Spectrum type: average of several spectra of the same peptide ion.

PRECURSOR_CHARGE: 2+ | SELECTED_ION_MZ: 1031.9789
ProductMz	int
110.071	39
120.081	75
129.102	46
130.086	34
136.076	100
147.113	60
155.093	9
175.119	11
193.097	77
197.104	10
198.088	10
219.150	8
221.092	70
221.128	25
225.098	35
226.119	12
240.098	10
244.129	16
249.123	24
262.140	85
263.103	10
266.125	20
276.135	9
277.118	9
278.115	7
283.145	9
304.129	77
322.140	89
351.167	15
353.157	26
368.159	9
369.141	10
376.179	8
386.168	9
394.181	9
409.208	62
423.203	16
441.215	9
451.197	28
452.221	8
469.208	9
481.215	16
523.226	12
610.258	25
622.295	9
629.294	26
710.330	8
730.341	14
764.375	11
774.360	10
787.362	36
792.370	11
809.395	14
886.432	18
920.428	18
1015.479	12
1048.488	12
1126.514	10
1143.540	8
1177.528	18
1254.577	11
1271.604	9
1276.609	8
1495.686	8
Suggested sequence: GYTFVSHQQEVGTGYFDK - 99%
Chemical formula: C94H131N23O30; Matched intensity: 87%; Protein match: Isocitrate lyase (aceA, P0A9G6); Protein positions: 393-410
Identified fragments:
136.076 imm. Y
322.140 b3
262.140 y2
193.097 a2
304.129 b3-H2O
120.081 imm. F
221.092 b2
409.208 y3
147.113 y1
129.102 y1-H2O
110.071 imm. H
787.362 y7
225.098 int SH
130.086 y1-NH3
451.197 b4-H2O
629.294 y5
353.157 int SHQ
221.128 int TF-CO
249.123 int TF
266.125 int HQ
1177.528 b10
886.432 y8
920.428 b8
244.129 y2-H2O
481.215 int SHQQ
730.341 y6
523.226 int HQQE
1048.488 b9
1015.479 y9
792.370 b7
1254.577 y11-NH3
764.375 a7
774.360 b7-H2O
1126.514 y10-NH3
263.103 int FD
197.104 int SH-CO
386.168 int QQE
469.208 b4
394.181 int HQQ
368.159 int GYF
1271.604 y11
441.215 a4
1495.686 y13
452.221 int VSHQ
1143.540 y10
1276.609 b11

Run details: Species sampled: Escherichia coli. Fragmentation was done with HCD.